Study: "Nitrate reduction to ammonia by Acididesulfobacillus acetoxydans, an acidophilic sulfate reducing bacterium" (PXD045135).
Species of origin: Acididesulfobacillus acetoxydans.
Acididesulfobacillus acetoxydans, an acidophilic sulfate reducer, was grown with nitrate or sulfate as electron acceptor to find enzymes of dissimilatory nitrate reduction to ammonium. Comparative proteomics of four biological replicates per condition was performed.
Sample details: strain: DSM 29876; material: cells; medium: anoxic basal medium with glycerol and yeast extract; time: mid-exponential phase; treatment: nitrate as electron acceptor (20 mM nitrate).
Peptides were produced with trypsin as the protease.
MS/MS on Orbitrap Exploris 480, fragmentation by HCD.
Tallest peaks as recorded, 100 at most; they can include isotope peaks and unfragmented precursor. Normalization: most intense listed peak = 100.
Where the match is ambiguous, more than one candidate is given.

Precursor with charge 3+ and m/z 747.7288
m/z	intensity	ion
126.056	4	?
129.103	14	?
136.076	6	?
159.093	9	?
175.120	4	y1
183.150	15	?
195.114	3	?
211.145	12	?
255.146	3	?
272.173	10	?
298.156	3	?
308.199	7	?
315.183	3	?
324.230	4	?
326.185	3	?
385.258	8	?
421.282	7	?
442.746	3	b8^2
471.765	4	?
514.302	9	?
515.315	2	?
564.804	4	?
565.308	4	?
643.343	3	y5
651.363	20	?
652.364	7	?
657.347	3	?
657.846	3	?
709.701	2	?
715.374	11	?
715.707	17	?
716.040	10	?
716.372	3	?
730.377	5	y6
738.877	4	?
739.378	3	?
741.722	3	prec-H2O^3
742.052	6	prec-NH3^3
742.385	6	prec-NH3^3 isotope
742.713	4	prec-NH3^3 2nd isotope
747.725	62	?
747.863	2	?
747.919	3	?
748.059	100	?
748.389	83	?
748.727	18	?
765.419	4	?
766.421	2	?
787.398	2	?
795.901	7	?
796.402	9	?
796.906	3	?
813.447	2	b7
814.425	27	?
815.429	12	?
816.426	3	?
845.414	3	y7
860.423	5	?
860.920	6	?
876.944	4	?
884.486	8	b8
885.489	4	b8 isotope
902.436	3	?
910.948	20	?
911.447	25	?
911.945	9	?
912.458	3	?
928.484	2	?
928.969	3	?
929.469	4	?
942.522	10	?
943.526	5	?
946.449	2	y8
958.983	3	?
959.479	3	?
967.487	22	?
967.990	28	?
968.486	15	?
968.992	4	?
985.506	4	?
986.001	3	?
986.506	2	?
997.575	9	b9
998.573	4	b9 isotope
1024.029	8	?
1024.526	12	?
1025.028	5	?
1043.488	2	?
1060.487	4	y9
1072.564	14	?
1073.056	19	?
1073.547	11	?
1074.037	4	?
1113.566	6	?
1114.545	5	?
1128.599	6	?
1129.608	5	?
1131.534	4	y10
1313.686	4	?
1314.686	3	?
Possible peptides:
  RLEAETLALLANTDSPEEIR (confidence 90%)
Molecular formula: C95H161N27O35; Theoretical neutral mass: 2240.1648 Da; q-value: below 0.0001; From protein: Phenylalanine--tRNA ligase alpha subunit (pheS, A0A8S0WVZ3); Precursor neutral mass: 2240.165 Da